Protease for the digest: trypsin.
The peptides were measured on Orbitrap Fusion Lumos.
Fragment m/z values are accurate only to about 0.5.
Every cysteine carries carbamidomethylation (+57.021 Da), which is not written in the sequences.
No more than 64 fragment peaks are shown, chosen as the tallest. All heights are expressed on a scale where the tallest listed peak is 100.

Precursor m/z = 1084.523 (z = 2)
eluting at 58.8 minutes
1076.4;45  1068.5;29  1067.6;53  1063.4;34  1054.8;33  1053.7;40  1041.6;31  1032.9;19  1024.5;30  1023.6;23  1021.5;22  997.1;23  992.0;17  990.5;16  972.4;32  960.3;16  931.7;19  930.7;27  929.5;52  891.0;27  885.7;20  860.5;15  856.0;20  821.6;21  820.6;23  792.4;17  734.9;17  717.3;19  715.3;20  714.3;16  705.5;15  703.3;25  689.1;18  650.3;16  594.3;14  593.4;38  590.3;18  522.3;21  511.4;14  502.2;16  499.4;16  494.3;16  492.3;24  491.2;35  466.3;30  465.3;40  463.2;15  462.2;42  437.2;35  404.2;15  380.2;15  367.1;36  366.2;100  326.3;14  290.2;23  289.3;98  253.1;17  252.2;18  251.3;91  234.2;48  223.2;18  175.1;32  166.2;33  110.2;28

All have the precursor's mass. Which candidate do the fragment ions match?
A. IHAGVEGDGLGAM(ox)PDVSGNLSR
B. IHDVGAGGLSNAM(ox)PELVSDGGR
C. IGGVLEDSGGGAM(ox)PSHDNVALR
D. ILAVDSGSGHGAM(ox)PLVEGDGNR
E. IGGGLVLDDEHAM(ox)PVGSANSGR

B - IHDVGAGGLSNAM(ox)PELVSDGGR.

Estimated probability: 0.99
Annotation:
- 110.2: H immonium
- 175.1: y1
- 223.2: a2
- 251.3: b2
- 289.3: y3
- 366.2: b3
- 367.1: b3 13C
- 404.2: y4
- 437.2: a4
- 465.3: b4
- 491.2: y5
- 494.3: a5
- 511.4: b11^2
- 522.3: b5
- 590.3: y6
- 593.4: b6
- 594.3: b6 13C
- 650.3: b7
- 703.3: y7
- 792.4: a9
- 929.5: y9
- 930.7: y9 13C
- 1021.5: b11